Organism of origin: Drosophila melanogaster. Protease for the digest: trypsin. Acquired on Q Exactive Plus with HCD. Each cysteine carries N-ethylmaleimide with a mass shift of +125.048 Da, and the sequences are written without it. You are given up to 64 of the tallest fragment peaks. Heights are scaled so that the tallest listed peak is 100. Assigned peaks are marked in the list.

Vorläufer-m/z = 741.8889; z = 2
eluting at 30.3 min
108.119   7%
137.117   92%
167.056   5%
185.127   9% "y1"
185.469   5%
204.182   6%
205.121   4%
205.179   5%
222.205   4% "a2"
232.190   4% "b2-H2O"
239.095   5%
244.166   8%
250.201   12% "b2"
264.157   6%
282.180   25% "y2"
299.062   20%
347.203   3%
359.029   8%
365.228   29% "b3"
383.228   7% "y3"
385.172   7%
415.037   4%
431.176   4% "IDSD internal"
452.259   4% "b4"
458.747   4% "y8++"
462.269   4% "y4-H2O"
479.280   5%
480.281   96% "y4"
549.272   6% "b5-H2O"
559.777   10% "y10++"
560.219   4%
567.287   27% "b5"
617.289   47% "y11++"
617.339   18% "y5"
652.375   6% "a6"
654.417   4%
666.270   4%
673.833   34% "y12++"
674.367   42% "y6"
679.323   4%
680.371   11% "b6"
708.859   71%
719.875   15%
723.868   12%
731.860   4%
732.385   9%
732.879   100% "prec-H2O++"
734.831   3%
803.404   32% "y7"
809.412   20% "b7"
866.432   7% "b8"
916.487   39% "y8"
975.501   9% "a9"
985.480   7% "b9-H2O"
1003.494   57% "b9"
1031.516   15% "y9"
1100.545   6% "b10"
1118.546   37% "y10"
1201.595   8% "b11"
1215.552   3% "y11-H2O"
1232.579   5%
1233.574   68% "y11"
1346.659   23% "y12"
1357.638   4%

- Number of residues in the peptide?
  Peptide length = 13 residues.

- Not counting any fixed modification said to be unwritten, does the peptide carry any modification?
  Yes, the peptide bears a heavy SILAC label on K1 and a heavy SILAC label on R13.

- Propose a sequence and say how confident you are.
  - K(+8.01)IDSDLEGHPTPR(+10.01) 0.99

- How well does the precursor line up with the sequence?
  Compared with the calculated m/z (741.8869), the error amounts to +2.6 ppm.